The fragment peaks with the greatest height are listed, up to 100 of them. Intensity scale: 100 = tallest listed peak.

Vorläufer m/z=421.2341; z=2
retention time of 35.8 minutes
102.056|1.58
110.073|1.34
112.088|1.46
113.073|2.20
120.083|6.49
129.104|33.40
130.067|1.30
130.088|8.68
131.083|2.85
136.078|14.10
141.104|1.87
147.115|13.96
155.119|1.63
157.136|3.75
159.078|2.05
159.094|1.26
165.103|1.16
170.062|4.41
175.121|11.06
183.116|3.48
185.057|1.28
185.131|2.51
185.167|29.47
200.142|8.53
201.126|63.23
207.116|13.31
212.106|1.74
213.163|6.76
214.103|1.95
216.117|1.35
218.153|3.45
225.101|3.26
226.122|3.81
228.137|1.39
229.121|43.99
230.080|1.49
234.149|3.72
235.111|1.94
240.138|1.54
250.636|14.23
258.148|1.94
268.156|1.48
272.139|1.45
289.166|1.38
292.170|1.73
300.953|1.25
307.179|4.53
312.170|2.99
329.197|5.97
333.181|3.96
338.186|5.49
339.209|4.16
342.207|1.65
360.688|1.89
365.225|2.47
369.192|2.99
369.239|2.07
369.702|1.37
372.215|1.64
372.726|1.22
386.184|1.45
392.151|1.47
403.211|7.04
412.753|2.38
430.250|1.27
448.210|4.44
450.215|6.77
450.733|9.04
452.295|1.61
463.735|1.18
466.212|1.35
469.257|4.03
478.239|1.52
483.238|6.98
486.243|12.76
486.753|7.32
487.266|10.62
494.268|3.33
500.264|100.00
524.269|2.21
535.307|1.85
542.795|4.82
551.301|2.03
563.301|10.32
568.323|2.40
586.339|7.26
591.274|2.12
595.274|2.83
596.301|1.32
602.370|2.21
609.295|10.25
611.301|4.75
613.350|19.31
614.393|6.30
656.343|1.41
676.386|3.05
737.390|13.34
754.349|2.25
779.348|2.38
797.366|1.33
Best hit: DLLPNNR [near certain, 98%]
Modifications: none
Error: +9.8 ppm
Order taken from the database: D1-L2
Peak annotations: 175.121 y1 | 289.166 y2 | 403.211 y3 | 500.264 y4 | 250.636 y4^2 | 613.350 y5 | 307.179 y5^2 | 229.121 b2 | 342.207 b3 | 272.139 y2-NH3 | 386.184 y3-NH3 | 483.238 y4-NH3 | 201.126 a2 | 212.106 int PN | 112.088 R-NH3 immonium
Likely also present: SHPQILVGTPGR [z=3] - 225.101 b2 | 329.197 y3 | 430.250 y4 | 450.215 b4 | 487.266 y5 | 563.301 b5 | 586.339 y6 | 676.386 b6

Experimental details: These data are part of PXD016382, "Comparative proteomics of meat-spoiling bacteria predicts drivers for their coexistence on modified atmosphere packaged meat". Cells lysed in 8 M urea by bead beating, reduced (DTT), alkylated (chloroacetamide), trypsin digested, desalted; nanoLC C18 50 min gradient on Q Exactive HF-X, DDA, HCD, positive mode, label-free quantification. Recorded for this sample: material: bacterial cells; medium: meat simulation medium; time: exponential growth phase. Protease used: trypsin. The instrument was Q Exactive HF-X, and the fragmentation method was HCD.